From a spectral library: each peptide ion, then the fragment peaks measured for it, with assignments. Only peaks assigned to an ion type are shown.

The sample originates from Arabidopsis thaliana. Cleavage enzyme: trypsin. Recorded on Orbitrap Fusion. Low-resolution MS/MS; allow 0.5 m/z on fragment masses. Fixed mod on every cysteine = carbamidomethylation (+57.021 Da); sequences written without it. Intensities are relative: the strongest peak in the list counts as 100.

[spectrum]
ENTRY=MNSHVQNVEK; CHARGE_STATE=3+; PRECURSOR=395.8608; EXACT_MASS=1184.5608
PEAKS
129.07 [91] [y1-H2O] 147.12 [73] [y1]
228.09 [32] [b2-H2O] 276.13 [55] [y2]
375.30 [37] [y3] 427.19 [35] [y7++]
453.16 [30] [b4-NH3] 471.15 [27] [y8++ or y4-H2O]
489.36 [59] [y4] 617.39 [68] [y5]
716.36 [100] [y6] 717.41 [31] [y6 M+1]
853.50 [30] [y7]
Certainty: almost certain

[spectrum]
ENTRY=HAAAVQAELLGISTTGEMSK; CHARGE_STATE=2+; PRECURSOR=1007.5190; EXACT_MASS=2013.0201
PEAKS
209.21 [52] [b2] 351.22 [40] [b4]
450.31 [43] [b5] 533.33 [51] [y5-H2O]
551.39 [57] [y5] 778.45 [100] [b8]
840.49 [96] [y8] 891.46 [76] [b9]
953.52 [61] [y9] 1004.46 [38] [b10]
1010.45 [38] [y10] 1157.60 [42] [b12-NH3]
1365.76 [38] [y13]
Certainty: almost certain